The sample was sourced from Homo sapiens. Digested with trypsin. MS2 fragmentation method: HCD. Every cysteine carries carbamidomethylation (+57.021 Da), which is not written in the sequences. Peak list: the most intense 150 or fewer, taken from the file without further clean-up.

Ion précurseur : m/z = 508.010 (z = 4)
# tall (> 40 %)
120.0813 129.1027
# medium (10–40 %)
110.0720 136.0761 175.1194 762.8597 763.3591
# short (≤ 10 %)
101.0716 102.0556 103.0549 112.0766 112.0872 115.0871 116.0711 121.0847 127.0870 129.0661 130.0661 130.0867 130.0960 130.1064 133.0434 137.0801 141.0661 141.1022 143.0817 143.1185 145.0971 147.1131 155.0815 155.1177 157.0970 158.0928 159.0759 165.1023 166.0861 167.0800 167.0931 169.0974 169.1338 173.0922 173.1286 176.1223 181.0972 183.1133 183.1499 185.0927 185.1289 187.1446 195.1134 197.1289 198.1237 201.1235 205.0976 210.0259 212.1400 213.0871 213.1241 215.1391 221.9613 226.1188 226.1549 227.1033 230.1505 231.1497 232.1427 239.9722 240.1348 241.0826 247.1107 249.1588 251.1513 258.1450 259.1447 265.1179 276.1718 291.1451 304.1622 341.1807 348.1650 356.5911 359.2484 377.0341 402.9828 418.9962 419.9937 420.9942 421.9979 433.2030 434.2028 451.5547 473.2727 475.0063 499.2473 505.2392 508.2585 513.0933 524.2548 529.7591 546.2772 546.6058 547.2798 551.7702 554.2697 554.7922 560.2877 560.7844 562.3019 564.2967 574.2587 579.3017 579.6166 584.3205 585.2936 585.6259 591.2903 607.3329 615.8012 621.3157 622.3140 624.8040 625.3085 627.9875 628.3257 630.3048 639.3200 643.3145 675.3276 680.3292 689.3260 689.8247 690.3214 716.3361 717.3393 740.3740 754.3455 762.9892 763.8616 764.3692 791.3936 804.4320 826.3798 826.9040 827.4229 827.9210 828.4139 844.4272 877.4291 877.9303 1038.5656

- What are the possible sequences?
  FKTKFEECRKEIEER [firm, 99%]

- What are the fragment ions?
  102.06 = imm E | 112.09 = imm R-NH3 | 120.08 = imm F | 121.08 = imm F isotope | 133.04 = imm C(cam) | 158.09 = y1-NH3 | 175.12 = y1 | 176.12 = y1 isotope | 259.14 = b2-NH3 | 276.17 = b2 | 304.16 = y2 | 433.20 = y3 | 551.77 = y8-NH3++ | 560.29 = y8++ | 560.78 = y8++ isotope | 585.29 = y13+++ | 585.63 = y13+++ isotope | 615.80 = y9-H2O++ | 624.80 = y9++ | 625.31 = y9++ isotope | 627.99 = y14+++ | 628.33 = y14+++ isotope | 675.33 = y5 | 680.33 = y10-H2O++ | 689.33 = y10++ | 689.82 = y10++ isotope | 690.32 = y10++ 2nd isotope | 754.35 = y11-NH3++ | 762.86 = y11++ | 763.36 = y11++ isotope | 763.86 = y11++ 2nd isotope | 764.37 = y11++ 3rd isotope | 826.90 = y12++ | 877.43 = y13++ | 877.93 = y13++ isotope

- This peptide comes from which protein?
  Ran-specific GTPase-activating protein (RANBP1, P43487), residues 151 to 165.

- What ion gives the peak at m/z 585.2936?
  Ion y13+++ is the peak at m/z 585.2936: the last 13 residues (TKFEECRKEIEER), charge 3+.

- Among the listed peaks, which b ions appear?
  b2.

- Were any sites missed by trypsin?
  Yes, 4; the enzyme did not cut after K2, K4, R9 and K10.